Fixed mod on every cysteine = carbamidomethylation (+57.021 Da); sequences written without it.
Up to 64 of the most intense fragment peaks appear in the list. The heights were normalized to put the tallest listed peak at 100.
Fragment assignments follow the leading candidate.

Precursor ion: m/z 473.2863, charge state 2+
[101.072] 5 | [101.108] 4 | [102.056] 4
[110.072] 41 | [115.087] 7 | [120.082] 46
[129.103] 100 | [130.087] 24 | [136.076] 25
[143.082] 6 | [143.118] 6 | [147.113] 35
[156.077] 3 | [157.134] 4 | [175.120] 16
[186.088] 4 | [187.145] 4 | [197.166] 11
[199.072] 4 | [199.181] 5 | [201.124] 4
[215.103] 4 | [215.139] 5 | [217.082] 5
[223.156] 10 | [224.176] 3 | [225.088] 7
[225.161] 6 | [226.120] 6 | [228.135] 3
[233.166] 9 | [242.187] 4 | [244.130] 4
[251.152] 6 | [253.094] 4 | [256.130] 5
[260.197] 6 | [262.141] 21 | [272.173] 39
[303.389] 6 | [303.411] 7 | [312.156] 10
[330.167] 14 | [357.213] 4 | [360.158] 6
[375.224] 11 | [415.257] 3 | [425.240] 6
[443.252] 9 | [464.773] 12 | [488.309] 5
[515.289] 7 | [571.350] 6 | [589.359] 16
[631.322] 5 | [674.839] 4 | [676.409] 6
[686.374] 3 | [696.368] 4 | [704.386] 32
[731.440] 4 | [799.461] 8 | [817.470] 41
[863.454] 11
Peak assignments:
147.11  y1
262.14  y2
375.22  y3
488.31  y4
589.36  y5
704.39  y6
817.47  y7
242.19  b2
357.21  b3
571.35  b5
799.46  b7
129.10  y1-H2O
130.09  y1-NH3
244.13  y2-H2O
686.37  y6-H2O
224.18  b2-H2O
225.16  b2-NH3
101.11  a1
464.77  precursor-NH3²⁺
312.16  int(LDT-H2O)
330.17  int(LDT)
443.25  int(LDTL)
Ranked matches: {"KLDTLLDK": "99%"}
Modifications: none
Formula: C42H76N10O14
Precursor error: +4.0 ppm
Explained intensity: 50%
Bond coverage: 7 of 7
Organism: Drosophila melanogaster
Termini: one end was not made by the enzyme
Residues whose order the peaks leave open: none

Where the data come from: Taxonomy: Drosophila melanogaster. Digestion protease: trypsin. The method of fragmentation was HCD.